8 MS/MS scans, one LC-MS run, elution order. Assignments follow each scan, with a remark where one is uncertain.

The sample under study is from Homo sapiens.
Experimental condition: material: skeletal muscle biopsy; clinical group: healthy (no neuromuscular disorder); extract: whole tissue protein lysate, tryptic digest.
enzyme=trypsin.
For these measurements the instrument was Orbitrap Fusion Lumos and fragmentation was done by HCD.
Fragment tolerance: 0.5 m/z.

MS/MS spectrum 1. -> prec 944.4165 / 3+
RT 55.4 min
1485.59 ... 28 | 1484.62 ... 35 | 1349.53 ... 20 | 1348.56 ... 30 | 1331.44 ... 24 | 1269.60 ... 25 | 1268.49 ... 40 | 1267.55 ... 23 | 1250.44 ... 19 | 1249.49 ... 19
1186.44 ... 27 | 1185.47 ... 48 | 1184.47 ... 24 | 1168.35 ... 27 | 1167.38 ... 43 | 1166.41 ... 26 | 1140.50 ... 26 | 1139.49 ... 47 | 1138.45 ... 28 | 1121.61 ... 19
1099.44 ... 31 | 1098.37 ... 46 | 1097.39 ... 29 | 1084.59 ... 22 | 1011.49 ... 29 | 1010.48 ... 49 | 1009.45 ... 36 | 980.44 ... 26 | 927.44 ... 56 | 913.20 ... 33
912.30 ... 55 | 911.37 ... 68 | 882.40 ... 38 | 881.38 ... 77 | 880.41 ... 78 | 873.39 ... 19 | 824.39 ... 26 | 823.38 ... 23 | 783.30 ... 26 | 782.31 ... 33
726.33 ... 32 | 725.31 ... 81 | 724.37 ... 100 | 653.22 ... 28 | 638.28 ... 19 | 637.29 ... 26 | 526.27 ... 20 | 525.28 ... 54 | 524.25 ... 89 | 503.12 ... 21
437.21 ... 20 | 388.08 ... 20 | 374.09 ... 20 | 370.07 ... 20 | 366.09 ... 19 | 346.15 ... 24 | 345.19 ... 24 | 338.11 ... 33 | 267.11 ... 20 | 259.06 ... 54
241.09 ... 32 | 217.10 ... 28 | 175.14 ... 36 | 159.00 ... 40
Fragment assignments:
175.14 → y1
338.11 → y2
437.21 → y3
637.29 → y5
724.37 → y6
823.38 → y7
880.41 → y8
1009.45 → y9
1138.45 → y10
1267.55 → y11
267.11 → b2
366.09 → b3
653.22 → b6
1184.47 → b10
1121.61 → y10-NH3
1249.49 → y11-H2O
1166.41 → b10-H2O
524.25 → y4 or b5
782.31 → b7 or b13^2
911.37 → b8 or b15^2
1097.39 → b9 or b19^2
159.00 → W immonium
Possible peptides:
- HEVSAEEEWSYSEEEEGVSISVYR via the M+1 peak, 85%
Bond coverage: 14 of 23
From protein: Titin (TTN, Q8WZ42)
Residues: 10414-10437
Measured neutral mass: 2830.228 Da (M+1 peak)

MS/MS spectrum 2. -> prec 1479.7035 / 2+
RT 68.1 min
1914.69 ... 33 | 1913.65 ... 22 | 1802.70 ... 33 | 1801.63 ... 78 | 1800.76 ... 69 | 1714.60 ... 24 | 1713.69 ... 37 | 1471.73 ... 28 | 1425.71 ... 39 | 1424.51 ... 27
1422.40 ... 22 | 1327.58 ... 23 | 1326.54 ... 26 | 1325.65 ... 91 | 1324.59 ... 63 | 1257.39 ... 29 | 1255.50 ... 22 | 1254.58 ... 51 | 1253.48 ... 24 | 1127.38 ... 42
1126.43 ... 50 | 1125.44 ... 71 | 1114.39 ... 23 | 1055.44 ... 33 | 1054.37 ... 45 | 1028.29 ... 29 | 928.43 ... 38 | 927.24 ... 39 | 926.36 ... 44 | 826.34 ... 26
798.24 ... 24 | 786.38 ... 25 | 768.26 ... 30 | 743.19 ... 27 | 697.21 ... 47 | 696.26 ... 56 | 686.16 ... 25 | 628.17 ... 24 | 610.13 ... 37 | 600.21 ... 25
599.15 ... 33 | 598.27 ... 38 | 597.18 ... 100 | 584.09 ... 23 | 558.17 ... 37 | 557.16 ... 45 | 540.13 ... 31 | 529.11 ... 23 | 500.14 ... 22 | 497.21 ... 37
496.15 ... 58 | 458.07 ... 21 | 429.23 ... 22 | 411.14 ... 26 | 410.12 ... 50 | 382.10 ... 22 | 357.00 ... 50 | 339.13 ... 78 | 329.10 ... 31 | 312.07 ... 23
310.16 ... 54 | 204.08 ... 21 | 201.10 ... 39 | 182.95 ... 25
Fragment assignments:
310.16 → y2
496.15 → y3
597.18 → y4
696.26 → y5
926.36 → y7
1055.44 → y8
1254.58 → y10
1325.65 → y11
1424.51 → y12
1713.69 → y14
1800.76 → y15
1913.65 → y16
357.00 → b3
557.16 → b5
628.17 → b6
786.38 → b8
339.13 → b3-H2O
410.12 → b4-H2O
540.13 → b5-NH3
610.13 → b6-H2O
768.26 → b8-H2O
1028.29 → b11-NH3
201.10 → a2
329.10 → a3
529.11 → a5
598.27 → y4 isotope
1255.50 → y10 isotope
1326.54 → y11 isotope
1714.60 → y14 isotope
1801.63 → y15 isotope
Possible peptides:
- EVQAEAGTSATLSC(cam)EVAQAQ(deam)TEVTWYK, 50%
- EVQAEAGTSATLSC(cam)EVAQ(deam)AQTEVTWYK, 30%
- EVQAEAGTSATLSC(cam)EVAQAQTEVTWYK via the M+1 peak, 5%
From protein: Obscurin (OBSCN, Q5VST9)
Residues: 1543-1569
Measured neutral mass: 2957.392 Da

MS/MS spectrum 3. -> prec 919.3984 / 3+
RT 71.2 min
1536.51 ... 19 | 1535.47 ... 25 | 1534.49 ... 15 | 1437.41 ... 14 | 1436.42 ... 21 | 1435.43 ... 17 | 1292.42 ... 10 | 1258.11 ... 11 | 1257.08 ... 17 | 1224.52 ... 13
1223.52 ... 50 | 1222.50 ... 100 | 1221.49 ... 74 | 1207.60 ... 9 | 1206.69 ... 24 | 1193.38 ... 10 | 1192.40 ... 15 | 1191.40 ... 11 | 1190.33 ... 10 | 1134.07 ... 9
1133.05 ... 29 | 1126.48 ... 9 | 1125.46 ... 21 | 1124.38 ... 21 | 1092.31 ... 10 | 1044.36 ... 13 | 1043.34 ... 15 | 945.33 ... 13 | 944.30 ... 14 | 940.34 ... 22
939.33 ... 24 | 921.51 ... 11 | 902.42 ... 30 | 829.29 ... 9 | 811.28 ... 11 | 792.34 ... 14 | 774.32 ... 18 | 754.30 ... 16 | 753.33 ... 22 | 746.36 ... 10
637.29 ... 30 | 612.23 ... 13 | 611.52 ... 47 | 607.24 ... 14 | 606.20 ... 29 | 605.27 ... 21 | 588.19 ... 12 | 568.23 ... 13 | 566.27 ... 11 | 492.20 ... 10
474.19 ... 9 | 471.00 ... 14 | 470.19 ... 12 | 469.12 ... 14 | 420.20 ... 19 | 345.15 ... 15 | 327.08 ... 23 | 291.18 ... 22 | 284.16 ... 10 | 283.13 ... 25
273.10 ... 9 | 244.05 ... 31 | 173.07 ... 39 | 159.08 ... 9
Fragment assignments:
291.18 → y3
420.20 → y4
606.20 → y5
753.33 → y6
1124.38 → y9
1221.49 → y10
611.52 → y10^2
568.23 → y14^3
944.30 → y16^2
1292.42 → y22^2
173.07 → b2
244.05 → b3
345.15 → b4
492.20 → b5
1191.40 → b11
1435.43 → b13
1534.49 → b14
273.10 → y3-H2O
588.19 → y5-H2O
327.08 → b4-H2O
474.19 → b5-H2O
939.33 → y7 or a9
159.08 → W immonium
607.24 → y5 isotope
Possible peptides:
- DGATFSC(cam)EVSHDEVPGQWFWEGSK via the M+1 peak, 65%
- DGATFSC(cam)EVSHDEVPGQ(deam)WFWEGSK, 25%
From protein: Isoform 7 of Obscurin (OBSCN, Q5VST9-7)
Residues: 2645-2668
Measured neutral mass: 2755.173 Da (M+1 peak)

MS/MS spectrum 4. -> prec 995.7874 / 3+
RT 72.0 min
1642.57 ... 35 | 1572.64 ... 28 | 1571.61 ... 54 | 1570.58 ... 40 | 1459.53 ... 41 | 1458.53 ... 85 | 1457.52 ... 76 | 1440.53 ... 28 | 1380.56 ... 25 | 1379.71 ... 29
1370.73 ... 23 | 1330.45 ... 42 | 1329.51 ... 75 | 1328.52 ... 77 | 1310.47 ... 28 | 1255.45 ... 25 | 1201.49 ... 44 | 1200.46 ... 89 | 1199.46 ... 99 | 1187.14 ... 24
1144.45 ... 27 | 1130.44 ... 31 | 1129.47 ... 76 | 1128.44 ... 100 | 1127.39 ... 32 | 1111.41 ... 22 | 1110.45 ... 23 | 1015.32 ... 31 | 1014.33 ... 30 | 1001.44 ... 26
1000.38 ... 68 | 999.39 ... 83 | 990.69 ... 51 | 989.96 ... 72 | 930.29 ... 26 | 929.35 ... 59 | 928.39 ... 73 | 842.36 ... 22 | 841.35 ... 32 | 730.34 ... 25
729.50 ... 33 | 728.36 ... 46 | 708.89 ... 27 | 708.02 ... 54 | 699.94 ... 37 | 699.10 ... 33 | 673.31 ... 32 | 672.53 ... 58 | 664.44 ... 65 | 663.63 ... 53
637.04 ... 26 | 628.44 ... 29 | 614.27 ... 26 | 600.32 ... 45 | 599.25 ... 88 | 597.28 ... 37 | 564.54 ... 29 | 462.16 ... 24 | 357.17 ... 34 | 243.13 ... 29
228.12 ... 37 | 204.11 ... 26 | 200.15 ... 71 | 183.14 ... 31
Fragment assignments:
204.11 → y2
462.16 → y4
599.25 → y5
728.36 → y6
841.35 → y7
928.39 → y8
999.39 → y9
1128.44 → y10
1199.46 → y11
1328.52 → y12
1457.52 → y13
1570.58 → y14
1379.71 → y24^2
228.12 → b2
357.17 → b3
243.13 → b4^2
614.27 → b5
1144.45 → b9
637.04 → b10^2
1110.45 → y10-H2O
1310.47 → y12-H2O
1440.53 → y13-NH3
1370.73 → y24-H2O^2
1014.33 → b8-NH3
1127.39 → b9-NH3
1255.45 → b10-H2O
628.44 → b10-H2O^2
200.15 → a2
989.96 → precursor-H2O^3
600.32 → y5 isotope
842.36 → y7 isotope
1200.46 → y11 isotope
1329.51 → y12 isotope
1458.53 → y13 isotope
Possible peptides:
- QVEQEKC(cam)ELQ(deam)AALEEAEASLEHEEGK, 35%
- QVEQEKC(cam)EIQ(deam)AALEEAEASLEHEEGK, 35%
- QVEQEKC(cam)ELQAALEEAEASLEHEEGK via the M+1 peak, 20%
Measured neutral mass: 2984.340 Da

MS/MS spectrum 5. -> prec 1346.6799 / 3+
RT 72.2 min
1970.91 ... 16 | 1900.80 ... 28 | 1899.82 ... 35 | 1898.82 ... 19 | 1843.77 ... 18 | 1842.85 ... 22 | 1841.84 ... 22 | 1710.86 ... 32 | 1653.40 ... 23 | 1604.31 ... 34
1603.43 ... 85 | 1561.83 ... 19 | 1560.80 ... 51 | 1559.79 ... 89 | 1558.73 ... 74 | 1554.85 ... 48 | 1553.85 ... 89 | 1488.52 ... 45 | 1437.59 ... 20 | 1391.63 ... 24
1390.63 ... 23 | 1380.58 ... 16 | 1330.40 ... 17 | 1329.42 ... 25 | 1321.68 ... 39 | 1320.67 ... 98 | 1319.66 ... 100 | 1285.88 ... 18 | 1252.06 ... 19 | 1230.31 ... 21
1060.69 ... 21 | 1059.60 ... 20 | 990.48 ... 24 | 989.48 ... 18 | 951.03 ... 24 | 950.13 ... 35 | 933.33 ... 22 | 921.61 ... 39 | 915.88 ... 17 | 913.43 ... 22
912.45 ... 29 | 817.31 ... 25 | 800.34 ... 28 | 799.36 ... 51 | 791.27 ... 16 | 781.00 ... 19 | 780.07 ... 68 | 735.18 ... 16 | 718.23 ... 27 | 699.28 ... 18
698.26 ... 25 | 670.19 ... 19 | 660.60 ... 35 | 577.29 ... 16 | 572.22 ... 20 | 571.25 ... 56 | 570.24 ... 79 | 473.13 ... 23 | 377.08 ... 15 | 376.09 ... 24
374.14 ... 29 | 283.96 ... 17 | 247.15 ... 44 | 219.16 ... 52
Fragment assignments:
374.14 → y3
473.13 → y4
570.24 → y5
698.26 → y6
799.36 → y7
912.45 → y8
1059.60 → y9
1319.66 → y11
660.60 → y11^2
1390.63 → y12
1558.73 → y14
1841.84 → y17
921.61 → y17^2
1898.82 → y18
950.13 → y18^2
1285.88 → y24^2
1329.42 → y25^2
1437.59 → y27^2
247.15 → b2
376.09 → b3
735.18 → b6
933.33 → b8
791.27 → b14^2
718.23 → b6-NH3
817.31 → b7-NH3
219.16 → a2
800.34 → y7 isotope
913.43 → y8 isotope
1320.67 → y11 isotope
1391.63 → y12 isotope
1559.79 → y14 isotope
1842.85 → y17 isotope
Possible peptides:
- FVESR(cit)DVVMTDTSLTEEQAGPGEPAAPYFITKPVVQK, 99%
Bond coverage: 20 of 36
From protein: Titin (TTN, Q8WZ42)
Residues: 1056-1092
Measured neutral mass: 4037.018 Da

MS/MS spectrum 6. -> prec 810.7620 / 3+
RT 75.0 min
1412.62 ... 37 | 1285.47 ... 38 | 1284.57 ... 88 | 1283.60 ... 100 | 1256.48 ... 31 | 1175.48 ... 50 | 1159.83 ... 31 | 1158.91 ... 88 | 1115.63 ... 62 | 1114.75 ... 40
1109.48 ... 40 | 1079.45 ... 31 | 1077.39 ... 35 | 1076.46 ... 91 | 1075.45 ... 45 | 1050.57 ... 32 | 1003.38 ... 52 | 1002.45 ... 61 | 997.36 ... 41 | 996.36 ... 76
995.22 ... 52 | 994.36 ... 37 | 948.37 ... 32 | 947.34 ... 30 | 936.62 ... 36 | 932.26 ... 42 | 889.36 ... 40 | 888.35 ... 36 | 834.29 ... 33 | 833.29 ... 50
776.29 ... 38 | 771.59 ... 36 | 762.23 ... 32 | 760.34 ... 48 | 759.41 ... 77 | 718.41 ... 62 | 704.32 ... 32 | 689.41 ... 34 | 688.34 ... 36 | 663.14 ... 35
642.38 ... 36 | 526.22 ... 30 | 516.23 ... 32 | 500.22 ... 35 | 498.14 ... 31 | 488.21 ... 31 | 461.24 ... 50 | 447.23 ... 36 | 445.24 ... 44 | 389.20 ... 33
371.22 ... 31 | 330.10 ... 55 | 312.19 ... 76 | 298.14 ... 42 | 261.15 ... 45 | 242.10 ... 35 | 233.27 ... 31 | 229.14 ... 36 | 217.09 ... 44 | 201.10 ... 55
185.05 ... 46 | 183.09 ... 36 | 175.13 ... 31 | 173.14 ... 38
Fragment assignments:
461.24 → y4
688.34 → y6
759.41 → y7
888.35 → y8
771.59 → y14^2
994.36 → y18^2
1115.63 → y20^2
201.10 → b2
330.10 → b3
776.29 → b7
889.36 → b8
242.10 → y2-H2O
183.09 → b2-H2O
173.14 → a2
760.34 → y7 isotope
Possible peptides:
- ISELDAFLKEPALN(deam)EANLSNLK, 30%
- ISELDAFLKEPALNEAN(deam)LSNLK, 25%
- ISELDAFLKEPALNEANLSNLK via the M+1 peak, 20%
Measured neutral mass: 2429.264 Da

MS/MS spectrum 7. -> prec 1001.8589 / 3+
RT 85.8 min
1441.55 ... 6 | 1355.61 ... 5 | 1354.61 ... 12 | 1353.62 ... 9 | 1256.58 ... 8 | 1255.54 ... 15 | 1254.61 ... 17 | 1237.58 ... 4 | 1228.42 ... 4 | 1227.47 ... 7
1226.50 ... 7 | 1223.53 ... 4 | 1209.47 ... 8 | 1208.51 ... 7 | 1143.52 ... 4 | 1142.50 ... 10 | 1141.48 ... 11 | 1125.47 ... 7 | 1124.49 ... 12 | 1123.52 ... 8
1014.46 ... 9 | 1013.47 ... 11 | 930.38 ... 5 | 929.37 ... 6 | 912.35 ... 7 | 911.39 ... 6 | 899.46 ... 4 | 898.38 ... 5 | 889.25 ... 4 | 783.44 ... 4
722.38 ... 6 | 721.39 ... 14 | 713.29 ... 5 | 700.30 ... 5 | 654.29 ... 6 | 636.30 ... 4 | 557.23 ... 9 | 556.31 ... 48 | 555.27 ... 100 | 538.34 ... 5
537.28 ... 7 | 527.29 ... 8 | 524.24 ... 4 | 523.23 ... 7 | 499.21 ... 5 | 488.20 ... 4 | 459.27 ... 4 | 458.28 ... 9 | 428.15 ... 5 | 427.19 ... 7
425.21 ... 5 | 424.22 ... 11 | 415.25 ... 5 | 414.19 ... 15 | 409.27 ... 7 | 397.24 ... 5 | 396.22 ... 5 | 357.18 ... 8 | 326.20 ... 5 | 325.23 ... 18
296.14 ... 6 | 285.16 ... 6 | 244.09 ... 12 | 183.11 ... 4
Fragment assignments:
458.28 → y4
555.27 → y5
654.29 → y6
783.44 → y7
898.38 → y8
1013.47 → y9
1141.48 → y10
1254.61 → y11
1353.62 → y12
285.16 → b3
414.19 → b4
527.29 → b5
713.29 → b7
929.37 → b9
1226.50 → b12
537.28 → y5-H2O
636.30 → y6-H2O
1123.52 → y10-H2O
1124.49 → y10-NH3
1237.58 → y11-NH3
396.22 → b4-H2O
911.39 → b9-H2O
912.35 → b9-NH3
1208.51 → b12-H2O
499.21 → a5
415.25 → b4 isotope
556.31 → y5 isotope
1014.46 → y9 isotope
1125.47 → y10-NH3 isotope
1142.50 → y10 isotope
1255.54 → y11 isotope
Possible peptides:
- AVNEIGESEPSLPLNVVIQDDEVPPTIK via the M+1 peak, 85%
Bond coverage: 15 of 27
From protein: Titin (TTN, Q8WZ42)
Residues: 16298-16325
Measured neutral mass: 3002.555 Da (M+1 peak)

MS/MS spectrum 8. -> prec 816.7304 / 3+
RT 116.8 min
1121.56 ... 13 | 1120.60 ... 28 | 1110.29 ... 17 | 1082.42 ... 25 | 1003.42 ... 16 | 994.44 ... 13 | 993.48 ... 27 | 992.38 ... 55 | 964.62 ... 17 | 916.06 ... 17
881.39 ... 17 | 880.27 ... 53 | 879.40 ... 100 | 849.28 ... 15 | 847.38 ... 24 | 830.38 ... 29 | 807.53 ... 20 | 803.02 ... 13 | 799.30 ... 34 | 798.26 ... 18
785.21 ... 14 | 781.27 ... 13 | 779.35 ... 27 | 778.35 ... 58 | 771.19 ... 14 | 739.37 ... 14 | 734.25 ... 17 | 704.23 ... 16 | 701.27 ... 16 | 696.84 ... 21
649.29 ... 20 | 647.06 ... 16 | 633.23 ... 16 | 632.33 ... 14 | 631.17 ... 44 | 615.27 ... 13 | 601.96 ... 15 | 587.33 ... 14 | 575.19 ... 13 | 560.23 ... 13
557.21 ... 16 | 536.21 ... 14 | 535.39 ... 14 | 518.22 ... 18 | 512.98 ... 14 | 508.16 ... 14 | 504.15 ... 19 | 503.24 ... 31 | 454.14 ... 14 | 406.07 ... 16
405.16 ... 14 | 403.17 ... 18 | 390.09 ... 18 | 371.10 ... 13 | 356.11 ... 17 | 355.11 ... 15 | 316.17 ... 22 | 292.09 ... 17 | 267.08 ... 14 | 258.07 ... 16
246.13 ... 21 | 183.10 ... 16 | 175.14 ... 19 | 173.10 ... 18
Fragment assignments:
175.14 → y1
246.13 → y2
503.24 → y5
631.17 → y6
778.35 → y7
879.40 → y8
992.38 → y9
1120.60 → y10
649.29 → b5
508.16 → a4
632.33 → y6 isotope
779.35 → y7 isotope
880.27 → y8 isotope
993.48 → y9 isotope
1121.56 → y10 isotope
Possible peptides:
- EDYQIESSIDFQITFQSGIAR via the M+1 peak, 98%
Bond coverage: 9 of 20
From protein: Titin (TTN, Q8WZ42)
Residues: 979-999
Measured neutral mass: 2447.169 Da (M+1 peak)